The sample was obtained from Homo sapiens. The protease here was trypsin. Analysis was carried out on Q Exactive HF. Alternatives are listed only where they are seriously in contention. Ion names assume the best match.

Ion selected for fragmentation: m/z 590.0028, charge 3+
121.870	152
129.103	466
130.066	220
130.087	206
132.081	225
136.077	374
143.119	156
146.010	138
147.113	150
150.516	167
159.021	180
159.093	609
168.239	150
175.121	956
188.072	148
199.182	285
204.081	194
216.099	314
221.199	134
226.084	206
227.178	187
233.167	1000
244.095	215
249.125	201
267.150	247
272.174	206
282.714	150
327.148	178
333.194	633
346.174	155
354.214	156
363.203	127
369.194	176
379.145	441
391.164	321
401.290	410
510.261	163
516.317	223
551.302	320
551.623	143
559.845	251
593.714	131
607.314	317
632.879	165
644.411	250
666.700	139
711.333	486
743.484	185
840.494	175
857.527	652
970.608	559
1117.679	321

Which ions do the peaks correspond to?
175.121 -> y1 +R | 401.290 -> y3 +IL | 516.317 -> y4 +D | 644.411 -> y5 +K | 743.484 -> y6 +V | 857.527 -> y7 +N | 970.608 -> y8 +L | 1117.679 -> y9 +F | 632.879 -> y10²⁺ +F | 840.494 -> y7-NH3 | 233.167 -> a2 | 391.164 -> int. NEF

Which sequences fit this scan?
1) FLNEFFLNVKDILR (0.99)

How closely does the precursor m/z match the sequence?
The calculated m/z equals 589.9979; accordingly, the error equals +8.3 ppm.

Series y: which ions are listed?
y1, y3, y4, y5, y6, y7, y8, y9 and y10.

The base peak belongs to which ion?
At m/z 233.167 the ion is a2, which denotes the first 2 residues (FL), charge 1+, minus CO.

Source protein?
Cysteine--tRNA ligase, cytoplasmic (CARS1, P49589), residues 458 to 471.